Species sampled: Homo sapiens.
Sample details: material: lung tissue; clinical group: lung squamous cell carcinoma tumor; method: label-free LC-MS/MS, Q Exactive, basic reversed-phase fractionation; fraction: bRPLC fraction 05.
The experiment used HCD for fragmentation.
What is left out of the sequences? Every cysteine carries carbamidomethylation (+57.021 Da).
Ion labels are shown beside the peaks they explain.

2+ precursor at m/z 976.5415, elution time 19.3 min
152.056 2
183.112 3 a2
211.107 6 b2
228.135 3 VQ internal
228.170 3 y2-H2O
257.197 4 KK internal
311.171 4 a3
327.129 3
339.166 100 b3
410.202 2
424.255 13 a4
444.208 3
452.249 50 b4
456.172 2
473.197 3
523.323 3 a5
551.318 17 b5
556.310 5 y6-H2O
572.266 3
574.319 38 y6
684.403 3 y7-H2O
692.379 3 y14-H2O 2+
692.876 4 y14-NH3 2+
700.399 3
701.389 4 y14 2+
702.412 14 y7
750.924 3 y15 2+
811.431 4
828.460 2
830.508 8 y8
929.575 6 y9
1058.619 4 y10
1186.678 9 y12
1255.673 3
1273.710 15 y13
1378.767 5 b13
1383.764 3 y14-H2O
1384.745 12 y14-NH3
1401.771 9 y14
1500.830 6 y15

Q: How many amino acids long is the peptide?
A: The peptide has 19 residues.

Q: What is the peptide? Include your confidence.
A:
* [-17.0265]-QVQLVQSGAEVKKPGSSVK (confidence 0.99)

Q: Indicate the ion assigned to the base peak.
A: Peak at m/z 339.166, assigned b3: the first 3 residues (QVQ), charge 1+.

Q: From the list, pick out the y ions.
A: y6, y7, y8, y9, y10, y12, y13, y14 and y15.

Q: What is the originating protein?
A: Immunoglobulin heavy variable 1-69D (IGHV1-69D, A0A0B4J2H0), residues 20 to 38; it is shared, with other genes numbering 1.